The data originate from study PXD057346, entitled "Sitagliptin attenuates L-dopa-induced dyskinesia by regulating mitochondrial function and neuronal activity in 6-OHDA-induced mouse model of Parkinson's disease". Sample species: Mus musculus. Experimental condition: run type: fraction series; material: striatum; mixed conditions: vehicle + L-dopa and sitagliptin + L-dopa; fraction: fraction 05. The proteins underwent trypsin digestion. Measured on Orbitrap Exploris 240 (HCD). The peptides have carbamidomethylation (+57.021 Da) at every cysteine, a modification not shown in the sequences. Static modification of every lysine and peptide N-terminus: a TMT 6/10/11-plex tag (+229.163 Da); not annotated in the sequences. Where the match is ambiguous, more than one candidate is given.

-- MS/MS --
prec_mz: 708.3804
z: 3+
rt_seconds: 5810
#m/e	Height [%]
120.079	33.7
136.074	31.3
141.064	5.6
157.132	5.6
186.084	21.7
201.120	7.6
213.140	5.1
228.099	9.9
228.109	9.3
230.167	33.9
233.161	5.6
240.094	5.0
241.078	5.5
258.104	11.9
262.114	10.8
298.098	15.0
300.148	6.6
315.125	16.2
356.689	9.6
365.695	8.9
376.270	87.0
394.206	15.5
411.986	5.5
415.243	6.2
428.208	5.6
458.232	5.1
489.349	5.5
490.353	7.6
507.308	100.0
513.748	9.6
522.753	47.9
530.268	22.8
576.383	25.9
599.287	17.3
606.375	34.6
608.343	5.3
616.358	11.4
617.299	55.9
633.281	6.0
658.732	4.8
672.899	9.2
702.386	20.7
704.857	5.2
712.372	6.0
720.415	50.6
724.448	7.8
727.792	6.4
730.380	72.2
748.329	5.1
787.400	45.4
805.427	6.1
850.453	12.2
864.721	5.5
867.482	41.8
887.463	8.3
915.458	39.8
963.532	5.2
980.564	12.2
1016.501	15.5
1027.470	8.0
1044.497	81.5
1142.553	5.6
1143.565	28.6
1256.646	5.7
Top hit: GQDSLGQEVLFNVMK
Probability: 99%
Chemical formula: C88[13C]8H157N21[15N]2O28S
Calculated monoisotopic mass: 2122.1498 Da
Explained intensity: 74%
Bonds covered: 13 of 14
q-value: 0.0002
Protein: Ecotropic viral integration site 5 like (Evi5l, H3BKQ3)
Residues: 170-184
Precursor neutral mass: 2122.119 Da
Residues whose order the peaks leave open: G1-Q2
Fragment ions:
- y2, 507.308
- y1, 376.270
- b8, 1044.497
- b5, 730.380
- b4, 617.299
- y4, 720.415
- b6, 787.400
- y5, 867.482
- b7, 915.458
- y3, 606.375
- whole tag, 230.167
- F immonium, 120.079
- b9, 1143.565
- b3, 530.268
- int GQ, 186.084
- a5, 702.386
- b4-H2O, 599.287
- int GQE, 315.125
- a8, 1016.501
- y6, 980.564
- y5-NH3, 850.453
- int QE, 258.104
- int FN, 262.114
- a7, 887.463
- b8-NH3, 1027.470
- int SL, 201.120
- b2, 415.243
- b5-H2O, 712.372
- b10, 1256.646
- int LGQE, 428.208
- y6-NH3, 963.532
- int QE-H2O, 240.094